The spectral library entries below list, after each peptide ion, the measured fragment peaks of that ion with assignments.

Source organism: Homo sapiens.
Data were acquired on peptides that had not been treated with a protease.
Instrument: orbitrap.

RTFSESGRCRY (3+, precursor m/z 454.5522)
102.054 2 immonium E
129.103 4
136.076 1 immonium Y
189.087 1
217.083 1
381.515 2
394.523 2
405.225 1 b_3
448.549 2 precursor-H2O+++
492.257 2 b_4
578.284 4
593.312 2
621.302 5 b_5
637.290 2 y_5-NH3
724.321 3 y_6-NH3
741.347 8 y_6
907.512 8
972.611 3
1042.479 3
1104.496 2 y_9
1139.530 3
1180.551 5
1198.575 56
1205.537 5 y_10
1215.528 1
1302.596 7
1317.616 2
1344.612 13
1361.640 100 precursor
Confidence: very high

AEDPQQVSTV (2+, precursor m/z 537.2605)
84.045 11 immonium E-H2O
84.082 19
86.097 24
101.072 19 immonium Q
102.056 14 immonium E
110.072 8
115.087 11
116.071 8
118.087 55 y_1
120.081 8
129.103 18
143.082 10
155.082 12
161.093 21 int ST-CO
167.056 8
169.098 6
171.077 8 int ST-H2O
173.073 5
173.093 72 a_2
173.129 13
189.087 68 int ST
200.139 9 int QV-CO
201.088 74 b_2
201.123 31 y_2-H2O
217.082 5 int ED-CO
219.135 87 y_2
226.119 58 int PQ
228.135 7 int QV
243.145 11
245.078 12 int ED
257.125 6 int QQ
270.145 34
288.156 19 y_3-H2O
297.155 4
299.063 24
306.167 19 y_3
316.115 42 b_3
335.147 7
337.151 6
341.147 13 int DPQ
354.178 100 int PQQ
358.173 9
369.216 4
394.225 4
416.038 12
425.255 4
430.194 7
436.219 8
453.248 52 int PQQV
469.205 35 int DPQQ
540.278 8 int PQQVS
541.224 21 b_5
558.252 10
568.276 40
599.118 31
652.256 4 b_6-NH3
669.284 53 b_6
719.050 5
722.393 34
751.328 11 b_7-NH3
768.352 53 b_7
837.386 22 b_8-H2O
838.370 4 b_8-NH3
855.380 5 b_8
Confidence: very high

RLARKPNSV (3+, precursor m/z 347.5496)
74.061 2
84.045 2
84.082 7 immonium K-NH3
86.097 8 immonium L/I
105.066 4
110.072 8
115.088 3
118.087 21 y_1
122.082 5
129.103 7
141.102 3
159.113 8
162.076 4
184.097 6
187.108 4 y_2-H2O
205.119 12 y_2
207.136 8
212.103 2
216.099 8
218.029 4
226.108 7
249.171 7 b_4++
264.505 4
270.192 3 b_2
273.838 3
278.510 5
279.845 3
296.515 4
296.845 15
302.849 7
313.216 7 b_5++
326.210 12
326.540 27
329.172 11
341.547 5 precursor-H2O+++
361.732 3
370.256 5
387.737 2
401.737 4
422.250 2
431.265 2
439.282 7
453.172 2
454.265 2
455.310 2
512.311 3
791.499 13
808.529 16 a_7
819.497 22 b_7-NH3
836.523 65 b_7
854.533 6
860.523 32
862.526 2
878.534 49
888.521 9
895.561 50 a_8
905.541 51 b_8-H2O
906.533 13 b_8-NH3
923.541 41 b_8
941.565 100
959.589 20
994.630 59
1023.613 17
1040.636 52 precursor
Confidence: very high

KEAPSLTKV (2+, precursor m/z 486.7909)
70.066 4 immonium P
72.082 11 immonium V
74.061 5 immonium T
84.045 2 immonium E-H2O
84.081 50 immonium K-NH3
86.097 10 immonium L/I
101.108 5 a_1
110.072 3
118.087 4 y_1
129.103 100
132.103 2
147.114 2
155.118 3
157.134 6
173.093 3
201.087 2
212.140 3
213.123 2
222.124 2
229.155 3 y_2-NH3
230.151 14 a_2
231.098 3
240.135 10 b_2-H2O
241.117 4 b_2-NH3
246.182 16 y_2
258.146 4 b_2
280.167 3 int PSL-H2O
298.176 4 int PSL
311.174 3 b_3-H2O
312.154 5 b_3-NH3
329.183 8 b_3
347.230 7 y_3
355.550 2
369.214 3 int APSL
381.212 4
399.225 9 int PSLT
470.264 5
477.788 3 precursor-H2O++
527.320 7 int PSLTK
581.302 2
598.359 4 a_6
608.347 2 b_6-H2O
626.354 12 b_6
644.397 23 y_6
691.377 2
692.366 3
699.400 2 a_7
709.390 8 b_7-H2O
710.379 4 b_7-NH3
715.436 22 y_7
727.400 22 b_7
745.410 2
788.374 6
813.485 3
820.457 3
826.471 4 y_8-H2O
837.485 5 b_8-H2O
844.477 16 y_8
855.493 4 b_8
856.478 8
873.503 19
937.537 4
955.553 20
972.575 65 precursor
Confidence: very high

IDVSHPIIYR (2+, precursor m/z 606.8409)
84.081 1
86.097 14 immonium L/I
101.071 1
110.072 17 immonium H
120.081 3
129.102 3
136.076 3 immonium Y
159.113 1 int VS-CO
173.129 1
175.119 8 y_1
178.134 3
179.093 1
183.113 2
187.108 5 int VS
197.104 3 int SH-CO
201.124 5 a_2
211.144 2 int PI
215.103 1 int DV
218.471 1
225.099 8 int SH
229.119 12 b_2
302.135 1 int DVS
306.156 2 int VSH-H2O
321.155 4 y_2-NH3
324.168 3 int VSH
324.228 2 int PII
328.186 2 b_3
331.206 3 y_5++
338.180 3 y_2
397.210 1 b_4-H2O
420.226 3
421.181 1
434.242 1 y_3-NH3
439.193 2 int DVSH
449.178 1
451.265 3 y_3
493.197 8
506.272 4
524.284 10 a_5
534.268 6 b_5-H2O
552.278 6 b_5
564.350 3 y_4
644.379 2 y_5-NH3
661.403 100 y_5
762.416 1 b_7
780.455 4
798.460 30 y_6
885.497 32 y_7
984.561 22 y_8
1099.606 21 y_9
1100.590 2
1194.664 2
1212.687 34
Confidence: very high

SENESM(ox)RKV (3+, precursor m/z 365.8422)
84.043 17 immonium E-H2O
84.082 21 immonium K-NH3
86.097 4
87.056 20 immonium N
88.040 13
102.056 29 immonium E
110.072 3
118.087 7 y_1
122.082 3
126.055 37
129.103 14
144.066 11
146.061 3
153.067 4
154.050 43
171.077 38
172.061 5
181.061 6
189.088 100 a_2
199.072 15 b_2-H2O
209.125 4
216.098 22
217.034 4
217.082 35 b_2
226.083 21
227.064 3
244.093 19
246.181 3 y_2
285.203 2
286.680 4
338.097 2
351.201 3
356.194 9
358.690 2
390.211 5
399.710 13
402.284 6 y_3
413.701 3
414.204 5
431.218 4 y_7-H2O++
431.710 14 y_7-NH3++
446.205 8
455.220 5
472.742 7
485.321 9 y_4-CH4SO
487.229 3
519.272 5 int SM(ox)RK
549.319 6 y_4
572.354 46 y_5-CH4SO
636.352 64 y_5
658.302 3
683.385 26
701.399 10 y_6-CH4SO
711.386 4
747.383 30 y_6-H2O
765.391 29 y_6
775.371 27
780.372 24
815.439 47 y_7-CH4SO
844.398 5
879.438 82 y_7
926.469 44
990.469 36 y_8-H2O
1008.474 13 y_8
Confidence: very high